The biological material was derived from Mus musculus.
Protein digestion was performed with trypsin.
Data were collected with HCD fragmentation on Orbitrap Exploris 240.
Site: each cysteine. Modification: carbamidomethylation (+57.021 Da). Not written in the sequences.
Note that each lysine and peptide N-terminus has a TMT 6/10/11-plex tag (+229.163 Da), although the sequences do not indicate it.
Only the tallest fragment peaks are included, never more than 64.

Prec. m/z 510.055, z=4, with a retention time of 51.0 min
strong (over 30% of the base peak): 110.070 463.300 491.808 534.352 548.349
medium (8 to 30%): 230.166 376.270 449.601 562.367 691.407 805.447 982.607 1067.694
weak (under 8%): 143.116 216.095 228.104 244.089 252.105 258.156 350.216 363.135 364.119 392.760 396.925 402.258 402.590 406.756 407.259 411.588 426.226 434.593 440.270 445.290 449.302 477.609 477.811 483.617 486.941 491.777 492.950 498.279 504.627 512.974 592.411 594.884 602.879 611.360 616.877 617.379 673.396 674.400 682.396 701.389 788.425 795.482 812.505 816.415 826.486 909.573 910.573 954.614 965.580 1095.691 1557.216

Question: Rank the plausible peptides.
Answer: ERLAILGIHNEVSK
ID confidence: near certain
Other possibilities: none

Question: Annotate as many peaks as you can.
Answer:
* 110.070 = immonium H
* 216.095 = int(NE-CO)
* 230.166 = cleaved tag
* 244.089 = int(NE)
* 252.105 = int(HN)
* 258.156 = b2^2+
* 350.216 = b4^2+
* 376.270 = y1
* 406.756 = b5^2+
* 411.588 = b9^3+
* 445.290 = y2-H2O
* 449.601 = b10^3+
* 463.300 = y2
* 491.808 = b7^2+
* 498.279 = b2-NH3
* 548.349 = b8^2+
* 562.367 = y3
* 611.360 = b3-NH3
* 616.877 = b9^2+
* 617.379 = b9^2+ M+1
* 673.396 = y4-H2O
* 682.396 = b4-NH3
* 691.407 = y4
* 788.425 = y5-NH3
* 795.482 = b5-NH3
* 805.447 = y5
* 812.505 = b5
* 954.614 = a7
* 965.580 = b7-NH3
* 982.607 = b7
* 1067.694 = a8
* 1095.691 = b8

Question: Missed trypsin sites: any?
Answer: The enzyme failed to cut after R2, giving a count of 1.